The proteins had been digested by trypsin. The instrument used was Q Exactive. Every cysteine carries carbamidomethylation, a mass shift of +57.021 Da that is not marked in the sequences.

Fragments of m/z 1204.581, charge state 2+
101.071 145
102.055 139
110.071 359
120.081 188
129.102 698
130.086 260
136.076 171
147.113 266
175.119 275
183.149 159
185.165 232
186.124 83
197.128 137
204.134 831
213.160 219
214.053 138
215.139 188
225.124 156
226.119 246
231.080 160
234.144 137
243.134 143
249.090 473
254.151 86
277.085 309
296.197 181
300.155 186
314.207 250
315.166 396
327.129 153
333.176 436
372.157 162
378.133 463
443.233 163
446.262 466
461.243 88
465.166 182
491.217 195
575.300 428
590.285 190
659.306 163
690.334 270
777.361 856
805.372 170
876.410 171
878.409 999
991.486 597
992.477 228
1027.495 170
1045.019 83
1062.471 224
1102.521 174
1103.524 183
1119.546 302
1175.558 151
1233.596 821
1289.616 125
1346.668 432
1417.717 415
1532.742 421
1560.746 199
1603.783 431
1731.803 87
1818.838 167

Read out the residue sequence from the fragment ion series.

For precursor m/z 1204.581 and charge 2+: neutral mass 2407.147 Da.

y ladder, read from the C-terminal end, beginning with water plus a proton (19.018):
y1 147.113: +128.095 = K
y2 204.134: +57.021 = G
y3 333.176: +129.042 = E
y4 446.262: +113.086 = L/I
y5 575.300: +129.038 = E
y6 690.334: +115.034 = D
y7 777.361: +87.027 = S
y8 878.409: +101.048 = T
y9 991.486: +113.077 = L/I
y10 1119.546: +128.060 = Q
y11 1233.596: +114.050 = N
y12 1346.668: +113.072 = L/I
y13 1417.717: +71.049 = A
y14 1532.742: +115.025 = D
y15 1603.783: +71.041 = A
From the final y ion to the full peptide (MH+): 804.37 = an unread stretch

b ions, from the N-terminus, starting at a proton (1.007):
b2 213.160: +212.153 = perhaps L/I + V (order unknown)
b3 314.207: +101.047 = T
b4 461.243: +147.036 = M(+15.99)
b5 590.285: +129.042 = E
b7 805.372: +215.087 = perhaps N + T, or Q + S (order unknown)
b8 876.410: +71.038 = A
b ion 1062.471: +186.061 = perhaps W, or A + D, or E + G (order unknown)
b ion 1175.558: +113.087 = L/I
b ion 1289.616: +114.058 = N

So far the sequence reads [212.153]TM[+15.9949]E[215.087]ADALNQLTSDELEGK, with masses in place of the unread parts. Leu and Ile weigh the same, so both are written L.

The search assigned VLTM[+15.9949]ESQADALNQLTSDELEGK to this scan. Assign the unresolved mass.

VL accounts for the 212.153 gap (calc. 212.152).
SQ accounts for the 215.087 gap (calc. 215.091).
Peptide mass: 2407.142 Da (calculated).

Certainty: confident
Fragment matches:
101.071: Q immonium
102.055: E immonium
129.102: y1-H2O
130.086: y1-NH3
147.113: y1
185.165: a2
186.124: y2-H2O
197.128: int LT-H2O
204.134: y2
213.160: b2
215.139: int LT
225.124: int EL-H2O
231.080: int TM[+15.9949]-H2O
243.134: int EL
249.090: int TM[+15.9949]
277.085: int M[+15.9949]E
296.197: b3-H2O
300.155: int DAL
314.207: b3
315.166: y3-H2O
333.176: y3
378.133: int TM[+15.9949]E
443.233: b4-H2O
446.262: y4
461.243: b4
465.166: int TM[+15.9949]ES
491.217: int LTM[+15.9949]E
575.300: y5
590.285: b5
659.306: b6-H2O
690.334: y6
777.361: y7
805.372: b7
876.410: b8
878.409: y8
991.486: y9
1062.471: b10
1102.521: y10-NH3
1103.524: y10-NH3 isotope
1119.546: y10
1175.558: b11
1233.596: y11
1289.616: b12
1346.668: y12
1417.717: y13
1532.742: y14
1603.783: y15